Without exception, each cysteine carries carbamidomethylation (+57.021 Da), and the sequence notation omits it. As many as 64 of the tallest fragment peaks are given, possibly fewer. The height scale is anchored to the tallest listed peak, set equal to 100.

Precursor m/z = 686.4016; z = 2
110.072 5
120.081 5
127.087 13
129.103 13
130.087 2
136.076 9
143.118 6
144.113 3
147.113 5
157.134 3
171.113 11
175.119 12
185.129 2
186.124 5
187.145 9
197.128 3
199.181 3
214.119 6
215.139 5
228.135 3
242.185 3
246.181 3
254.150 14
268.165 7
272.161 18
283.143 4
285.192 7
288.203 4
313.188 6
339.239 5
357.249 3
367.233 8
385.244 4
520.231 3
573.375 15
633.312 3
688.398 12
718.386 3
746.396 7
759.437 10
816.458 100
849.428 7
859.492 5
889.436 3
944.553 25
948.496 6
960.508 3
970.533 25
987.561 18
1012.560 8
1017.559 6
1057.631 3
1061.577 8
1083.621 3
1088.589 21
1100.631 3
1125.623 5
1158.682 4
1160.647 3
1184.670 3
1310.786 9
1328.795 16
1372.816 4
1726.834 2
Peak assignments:
mz,ion
175.119,y1 +R
288.203,y2 +L
573.375,y5 +ATI
688.398,y6 +D
759.437,y7 +A
816.458,y8 +G
987.561,y9 +K[Carbamyl]
171.113,b2 +VA
272.161,b3 +T
385.244,b4 +L
970.533,y9-NH3
1083.621,y10-NH3
1184.670,y11-NH3
254.150,b3-H2O
367.233,b4-H2O
143.118,a2
357.249,a4
187.145,int(TL-CO)
197.128,int(TL-H2O)
215.139,int(TL)
285.192,int(LK[Carbamyl])
Best hit: VATLK[Carbamyl]GADATILR, very likely, 90%
Modified residues: carbamylation on K5; Elemental formula: C59H106N18O19; Theoretical neutral mass: 1370.7882 Da; Mass error: +0.4 ppm; Bond coverage: 9 of 12; Source protein: Phosphoserine phosphatase (serB, A0A7H8U9M3); Organism: Enterobacter cloacae; Observed mass: 1370.789 Da

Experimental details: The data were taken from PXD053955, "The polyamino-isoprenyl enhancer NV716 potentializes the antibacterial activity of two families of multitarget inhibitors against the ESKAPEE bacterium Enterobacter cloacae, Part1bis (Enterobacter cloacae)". Sample origin: Enterobacter cloacae. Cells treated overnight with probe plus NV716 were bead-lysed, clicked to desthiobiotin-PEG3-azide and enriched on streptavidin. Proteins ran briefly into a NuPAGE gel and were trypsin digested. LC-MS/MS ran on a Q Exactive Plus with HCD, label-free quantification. Sample conditions: strain: ATCC 23355; material: cell lysate; extract: streptavidin enrichment of click-labelled proteins. The protease here was trypsin. Instrument = Q Exactive Plus. These are deconvoluted peaks, so an ion of higher charge, the precursor included, can appear at its 1+ m/z.